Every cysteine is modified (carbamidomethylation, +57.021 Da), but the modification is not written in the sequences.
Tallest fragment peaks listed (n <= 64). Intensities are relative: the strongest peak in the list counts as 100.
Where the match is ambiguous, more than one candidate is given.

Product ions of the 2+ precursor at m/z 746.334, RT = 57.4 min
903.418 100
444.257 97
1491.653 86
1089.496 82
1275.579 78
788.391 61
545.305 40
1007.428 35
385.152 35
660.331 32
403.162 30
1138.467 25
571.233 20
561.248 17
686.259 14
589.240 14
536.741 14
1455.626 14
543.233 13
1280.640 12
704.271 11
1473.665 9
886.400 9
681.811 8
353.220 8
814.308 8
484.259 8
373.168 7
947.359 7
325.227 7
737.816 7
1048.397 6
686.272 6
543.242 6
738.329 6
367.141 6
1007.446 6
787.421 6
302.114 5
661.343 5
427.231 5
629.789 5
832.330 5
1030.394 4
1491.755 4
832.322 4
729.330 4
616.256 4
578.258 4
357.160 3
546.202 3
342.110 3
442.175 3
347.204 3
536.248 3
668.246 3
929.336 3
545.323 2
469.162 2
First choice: ESWWDQDTPATR (confidence 0.99)
Elemental formula: C65H90N18O23; Intensity explained: 79%; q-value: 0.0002; Observed mass: 1490.653 Da; Residues the ladder does not order: A10-R12
Fragment ions: 302.114 (internal WD), 347.204 (y3), 373.168 (internal WW), 385.152 (b3-H2O), 403.162 (b3), 427.231 (y4-NH3), 444.257 (y4), 536.248 (y9-H2O++), 536.741 (y9-NH3++), 545.305 (y5), 561.248 (a4), 571.233 (b4-H2O), 589.240 (b4), 616.256 (internal WWDQ), 660.331 (y6), 681.811 (y11++), 686.259 (b5-H2O), 704.271 (b5), 737.816 (precursor-NH3++), 788.391 (y7), 832.330 (b6), 886.400 (y8-NH3), 903.418 (y8), 929.336 (b7-H2O), 947.359 (b7), 1030.394 (b8-H2O), 1048.397 (b8), 1089.496 (y9), 1275.579 (y10), 1491.653 (precursor)

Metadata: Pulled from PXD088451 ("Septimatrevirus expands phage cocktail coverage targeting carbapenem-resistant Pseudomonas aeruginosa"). The digesting enzyme was trypsin. Instrument for these spectra: timsTOF HT.